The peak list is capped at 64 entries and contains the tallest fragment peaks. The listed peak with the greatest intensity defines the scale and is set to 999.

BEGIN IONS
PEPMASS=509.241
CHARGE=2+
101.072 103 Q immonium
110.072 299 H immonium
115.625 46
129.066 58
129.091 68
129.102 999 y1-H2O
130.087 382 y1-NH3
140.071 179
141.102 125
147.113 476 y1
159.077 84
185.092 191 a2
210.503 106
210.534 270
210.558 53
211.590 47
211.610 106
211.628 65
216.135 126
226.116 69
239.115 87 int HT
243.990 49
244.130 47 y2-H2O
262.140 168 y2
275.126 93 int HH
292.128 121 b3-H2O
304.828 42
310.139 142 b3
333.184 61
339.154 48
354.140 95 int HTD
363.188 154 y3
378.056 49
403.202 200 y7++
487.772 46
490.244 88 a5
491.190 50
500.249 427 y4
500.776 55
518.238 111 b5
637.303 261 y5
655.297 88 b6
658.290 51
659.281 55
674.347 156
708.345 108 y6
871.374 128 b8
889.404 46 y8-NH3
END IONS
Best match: [-17.0265]-QTPAHHTDK (0.99)
Elemental formula: C43H64N14O15; Explained intensity: 70%; Backbone bonds with an ion: 7 of 8; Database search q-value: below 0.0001; From protein: Methylenetetrahydrofolate--tRNA-(uracil-5-)-methyltransferase TrmFO (trmFO, P39815); Protein positions: 39-47; Species: Bacillus subtilis; Precursor neutral mass: 1016.467 Da; Order taken from the database: Q1-T2

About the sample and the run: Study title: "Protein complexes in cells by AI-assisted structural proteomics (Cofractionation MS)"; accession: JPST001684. Sample origin: Bacillus subtilis subsp. subtilis str. 168. Sample conditions: strain: 168. Cleavage enzyme: trypsin. The experiment used Q Exactive as its mass spectrometer.